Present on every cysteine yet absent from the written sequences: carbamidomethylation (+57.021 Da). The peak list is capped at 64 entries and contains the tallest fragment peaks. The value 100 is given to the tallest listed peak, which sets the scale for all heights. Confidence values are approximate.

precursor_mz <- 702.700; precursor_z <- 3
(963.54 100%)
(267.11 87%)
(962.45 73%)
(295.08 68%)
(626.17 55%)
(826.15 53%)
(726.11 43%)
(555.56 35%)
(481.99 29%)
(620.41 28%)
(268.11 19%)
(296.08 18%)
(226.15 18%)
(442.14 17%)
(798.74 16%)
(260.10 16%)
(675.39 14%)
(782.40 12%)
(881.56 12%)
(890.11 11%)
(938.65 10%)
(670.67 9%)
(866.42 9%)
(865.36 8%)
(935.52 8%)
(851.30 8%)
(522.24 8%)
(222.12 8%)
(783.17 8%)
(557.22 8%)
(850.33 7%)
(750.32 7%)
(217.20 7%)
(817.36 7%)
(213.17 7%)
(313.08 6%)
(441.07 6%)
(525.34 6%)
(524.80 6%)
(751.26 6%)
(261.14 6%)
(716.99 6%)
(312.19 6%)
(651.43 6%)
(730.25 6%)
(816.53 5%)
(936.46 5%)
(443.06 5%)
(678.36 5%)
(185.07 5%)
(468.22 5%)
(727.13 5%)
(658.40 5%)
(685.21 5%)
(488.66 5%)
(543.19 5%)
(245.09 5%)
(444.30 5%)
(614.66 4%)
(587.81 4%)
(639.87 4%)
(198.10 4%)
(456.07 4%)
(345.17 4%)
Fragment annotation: b2-H2O 213.17, y17+++ 626.17, y6 670.67, y12++ 675.39, y13++ 726.11, y14++ 782.40, y7 798.74, y15++ 826.15, b16++ 881.56, y16++ 890.11, y8 935.52, y8 isotope 936.46, y17++ 938.65
Top candidate: DDPQSITADDLHQLLVVAR - very high
Protein: Mini-chromosome maintenance complex-binding protein (Mcmbp, Q8R3C0); Position in protein: 583-601; Taxon: Mus musculus; Neutral mass: 2105.078 Da; Order not shown by the fragments: A8-L11, L14-V16, V17-R19

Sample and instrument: Origin (species): Mus musculus. The protease here was trypsin. Measured on Orbitrap Eclipse (HCD). MS2 resolution: low (0.5 m/z tolerance).